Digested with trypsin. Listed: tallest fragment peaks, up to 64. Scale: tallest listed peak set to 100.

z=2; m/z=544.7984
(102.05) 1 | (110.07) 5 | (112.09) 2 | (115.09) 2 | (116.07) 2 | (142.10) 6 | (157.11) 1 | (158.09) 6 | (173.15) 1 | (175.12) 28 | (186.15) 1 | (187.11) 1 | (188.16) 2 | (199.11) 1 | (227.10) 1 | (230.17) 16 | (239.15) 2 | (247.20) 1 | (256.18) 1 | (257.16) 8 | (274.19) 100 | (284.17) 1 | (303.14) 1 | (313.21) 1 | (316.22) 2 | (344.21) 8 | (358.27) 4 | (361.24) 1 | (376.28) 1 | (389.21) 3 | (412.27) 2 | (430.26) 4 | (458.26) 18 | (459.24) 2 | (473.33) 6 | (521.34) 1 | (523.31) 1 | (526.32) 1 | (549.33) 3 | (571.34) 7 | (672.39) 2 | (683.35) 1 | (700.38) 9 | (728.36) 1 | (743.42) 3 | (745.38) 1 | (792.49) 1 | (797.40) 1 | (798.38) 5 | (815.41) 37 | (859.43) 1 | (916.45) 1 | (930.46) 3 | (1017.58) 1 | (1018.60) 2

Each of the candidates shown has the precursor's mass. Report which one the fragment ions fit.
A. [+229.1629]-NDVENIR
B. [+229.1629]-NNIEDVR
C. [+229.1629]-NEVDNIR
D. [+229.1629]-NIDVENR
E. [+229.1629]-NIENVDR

B, [+229.1629]-NNIEDVR. Tally of matched b and y ions: 4 for A, 8 for B, 3 for C, 3 for D and 5 for E.

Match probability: 0.99
Assignments: 102.05 is E immonium | 112.09 is R-NH3 immonium | 157.11 is y1-H2O | 158.09 is y1-NH3 | 175.12 is y1 | 230.17 is cleaved tag | 256.18 is y2-H2O | 257.16 is y2-NH3 | 274.19 is y2 | 316.22 is a1 | 344.21 is b1 | 389.21 is y3 | 430.26 is a2 | 458.26 is b2 | 571.34 is b3 | 672.39 is a4 | 683.35 is b4-NH3 | 700.38 is b4 | 728.36 is y6-NH3 | 797.40 is b5-H2O | 798.38 is b5-NH3 | 815.41 is b5